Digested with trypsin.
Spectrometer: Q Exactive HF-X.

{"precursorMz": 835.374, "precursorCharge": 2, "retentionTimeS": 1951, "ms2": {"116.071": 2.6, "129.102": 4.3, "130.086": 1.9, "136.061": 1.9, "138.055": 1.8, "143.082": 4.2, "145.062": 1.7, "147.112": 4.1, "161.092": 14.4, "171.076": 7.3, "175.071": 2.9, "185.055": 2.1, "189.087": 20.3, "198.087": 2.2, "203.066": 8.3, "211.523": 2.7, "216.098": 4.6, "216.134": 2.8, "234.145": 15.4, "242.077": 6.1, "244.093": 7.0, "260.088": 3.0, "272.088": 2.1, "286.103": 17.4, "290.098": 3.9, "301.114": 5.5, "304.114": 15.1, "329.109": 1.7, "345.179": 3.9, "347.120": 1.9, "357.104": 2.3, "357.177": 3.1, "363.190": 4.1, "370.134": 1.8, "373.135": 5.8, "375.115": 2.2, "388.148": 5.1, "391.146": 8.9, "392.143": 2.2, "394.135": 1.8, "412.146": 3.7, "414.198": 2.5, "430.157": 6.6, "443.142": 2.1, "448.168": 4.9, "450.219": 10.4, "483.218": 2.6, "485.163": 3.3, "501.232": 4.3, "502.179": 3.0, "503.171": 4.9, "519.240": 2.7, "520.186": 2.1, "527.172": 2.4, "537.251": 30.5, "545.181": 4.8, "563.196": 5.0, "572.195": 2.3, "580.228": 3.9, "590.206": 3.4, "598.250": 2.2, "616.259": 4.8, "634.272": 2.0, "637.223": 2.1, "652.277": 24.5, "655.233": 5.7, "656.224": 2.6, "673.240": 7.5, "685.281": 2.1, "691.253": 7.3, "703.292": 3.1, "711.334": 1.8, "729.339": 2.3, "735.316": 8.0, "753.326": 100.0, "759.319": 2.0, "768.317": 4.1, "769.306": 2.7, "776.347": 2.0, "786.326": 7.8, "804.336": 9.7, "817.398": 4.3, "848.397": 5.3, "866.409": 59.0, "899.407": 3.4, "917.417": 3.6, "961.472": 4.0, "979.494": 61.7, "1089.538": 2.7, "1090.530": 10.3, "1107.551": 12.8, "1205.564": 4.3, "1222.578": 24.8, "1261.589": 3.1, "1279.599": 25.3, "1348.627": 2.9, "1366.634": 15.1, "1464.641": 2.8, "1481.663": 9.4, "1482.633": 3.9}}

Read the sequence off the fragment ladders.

The 2+ precursor ion, m/z 835.374, has neutral mass 1668.733 Da.

y ladder, starting at 19.018 for water plus a proton, read from the C-terminus:
y1 147.112: +128.094 = K
y2 234.145: +87.033 = S
y3 363.190: +129.045 = E
y4 450.219: +87.029 = S
y5 537.251: +87.032 = S
y6 652.277: +115.026 = a mass that would fit D
y7 753.326: +101.049 = T
y8 866.409: +113.083 = L/I
y9 979.494: +113.085 = L/I
y10 1107.551: +128.057 = Q
y11 1222.578: +115.027 = D
y12 1279.599: +57.021 = G
y13 1366.634: +87.035 = S
y14 1481.663: +115.029 = D
Interval from the last y ion to the full peptide (MH+): 188.08 = a gap (could be G + M, or S + T, in either order)

We read the b series from the N-terminus, starting from a proton (1.007):
b2 189.087: +188.080 = a gap (could be G + M, or S + T, in either order)
b3 304.114: +115.027 = D
b4 391.146: +87.032 = S
b5 448.168: +57.022 = G
b6 563.196: +115.028 = D
b7 691.253: +128.057 = Q
b8 804.336: +113.083 = L/I
b9 917.417: +113.081 = L/I

Reading, N- to C-terminus: <gap 188.080>DSGDQLLT<gap 115.026>SSESK (unresolved stretches are given as masses). Any L could be I.

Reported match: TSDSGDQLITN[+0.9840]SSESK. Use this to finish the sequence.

188.080: TS, 188.080 by calculation
115.026: N[+0.9840], 115.027 by calculation
Whole peptide: calculated 1668.733 Da, measured 1668.733.

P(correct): 0.99
Marked peaks:
y1 147.112
y2 234.145
y3 363.190
y4 450.219
y5 537.251
y6 652.277
y7 753.326
y8 866.409
y9 979.494
y10 1107.551
y11 1222.578
y12 1279.599
y13 1366.634
y14 1481.663
b2 189.087
b3 304.114
b4 391.146
b5 448.168
b6 563.196
b7 691.253
b8 804.336
b9 917.417
y1-H2O 129.102
y1-NH3 130.086
y2-H2O 216.134
y3-H2O 345.179
y5-H2O 519.240
y6-H2O 634.272
y7-H2O 735.316
y8-H2O 848.397
y10-H2O 1089.538
y10-NH3 1090.530
y12-H2O 1261.589
y13-H2O 1348.627
y14-NH3 1464.641
b2-H2O 171.076
b3-H2O 286.103
b4-H2O 373.135
b5-H2O 430.157
b6-H2O 545.181
b7-H2O 673.240
b8-H2O 786.326
b9-H2O 899.407
a2 161.092
a8 776.347
internal SG 145.062
internal SS 175.071
internal SD-H2O 185.055
internal SD 203.066
internal DQ-CO 216.098
internal DSG-H2O 242.077
internal DQ 244.093
internal DSG 260.088
internal SDS-H2O 272.088
internal SDS 290.098
internal GDQ 301.114
internal SDSG 347.120
internal DQL 357.177
internal DSGD 375.115
internal SGDQ 388.148
internal GDQL 414.198